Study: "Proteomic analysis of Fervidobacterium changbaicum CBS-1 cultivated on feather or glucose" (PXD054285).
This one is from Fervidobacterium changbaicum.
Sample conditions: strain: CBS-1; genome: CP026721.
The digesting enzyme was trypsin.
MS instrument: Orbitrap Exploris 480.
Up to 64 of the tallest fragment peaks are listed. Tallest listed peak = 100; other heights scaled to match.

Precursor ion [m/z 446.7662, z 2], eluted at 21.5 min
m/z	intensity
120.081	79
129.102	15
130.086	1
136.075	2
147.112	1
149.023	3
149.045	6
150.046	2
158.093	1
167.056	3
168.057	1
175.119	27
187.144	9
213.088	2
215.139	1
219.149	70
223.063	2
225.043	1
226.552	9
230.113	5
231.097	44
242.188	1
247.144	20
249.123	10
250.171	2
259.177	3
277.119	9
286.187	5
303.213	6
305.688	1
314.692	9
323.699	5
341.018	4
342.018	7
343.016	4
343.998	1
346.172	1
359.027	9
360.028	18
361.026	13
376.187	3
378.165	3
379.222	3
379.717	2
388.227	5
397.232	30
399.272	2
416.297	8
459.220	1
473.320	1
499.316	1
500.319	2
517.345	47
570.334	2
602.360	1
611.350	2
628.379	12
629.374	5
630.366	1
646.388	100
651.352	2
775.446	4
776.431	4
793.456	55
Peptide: VFETIKR [0.99]
Modified residues: none; Chemical formula: C41H69N11O11; Monoisotopic mass: 891.5178 Da; Share of listed intensity explained: 82%; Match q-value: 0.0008; Protein: glutamate formimidoyltransferase (ftcD, A0ABX5QQN5); Residues: 243-249; Protein's organism: Fervidobacterium changbaicum; Neutral mass: 891.518 Da
Fragment assignments:
  120.081 imm F
  158.093 y1-NH3
  175.119 y1
  187.144 internal TI-CO
  213.088 internal ET-H2O
  215.139 internal TI
  219.149 a2
  231.097 internal ET
  242.188 internal IK
  247.144 b2
  249.123 internal FE-CO
  250.171 y4-H2O++
  259.177 y4++
  277.119 internal FE
  286.187 y2-NH3
  303.213 y2
  314.692 y5-H2O++
  323.699 y5++
  376.187 b3
  378.165 internal FET
  388.227 y6-H2O++
  397.232 y6++
  399.272 y3-NH3
  416.297 y3
  459.220 b4-H2O
  500.319 y4-NH3
  517.345 y4
  628.379 y5-H2O
  646.388 y5
  775.446 y6-H2O
  776.431 y6-NH3
  793.456 y6